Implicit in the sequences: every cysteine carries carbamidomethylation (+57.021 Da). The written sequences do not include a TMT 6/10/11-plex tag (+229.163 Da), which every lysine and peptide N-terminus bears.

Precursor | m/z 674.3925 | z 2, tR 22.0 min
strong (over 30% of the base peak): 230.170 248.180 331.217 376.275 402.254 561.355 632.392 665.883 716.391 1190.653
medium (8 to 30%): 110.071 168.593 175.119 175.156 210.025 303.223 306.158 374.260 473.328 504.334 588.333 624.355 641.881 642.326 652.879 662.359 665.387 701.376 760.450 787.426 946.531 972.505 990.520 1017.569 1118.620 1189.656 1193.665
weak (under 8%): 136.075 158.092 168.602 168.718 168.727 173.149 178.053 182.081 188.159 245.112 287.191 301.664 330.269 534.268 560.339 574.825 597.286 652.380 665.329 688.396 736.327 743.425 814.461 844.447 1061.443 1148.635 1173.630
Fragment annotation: y1 +K at 376.275 | y2 +Q at 504.334 | y3 +G at 561.355 | y4 +A at 632.392 | y5 +Q at 760.450 | y6 +W at 946.531 | y7 +A at 1017.569 | b1 +T at 331.217 | b2 +A at 402.254 | b3 +W at 588.333 | b4 +Q at 716.391 | b5 +A at 787.426 | b6 +G at 844.447 | b7 +Q at 972.505 | y5-NH3 at 743.425 | a1 at 303.223 | a2 at 374.260 | a3 at 560.339 | a4 at 688.396 | parent-H2O++ at 665.387 | parent-NH3++ at 665.883 | tag ion at 230.170
Sequence: TAWQAGQK 99%
Modified residues: only the fixed ones | Error: -0.6 ppm | Intensity explained: 55% | Cleavages seen: 7 of 7 | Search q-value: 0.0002 | Taxon: Oceanidesulfovibrio marinus

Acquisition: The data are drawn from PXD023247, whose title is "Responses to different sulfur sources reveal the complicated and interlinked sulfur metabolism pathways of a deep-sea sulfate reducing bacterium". Source species: Oceanidesulfovibrio marinus. Recorded for this sample: run type: fraction series; strain: CS1; material: cells. Enzymatic digestion was performed using trypsin. Instrument and fragmentation method: Q Exactive Plus, HCD.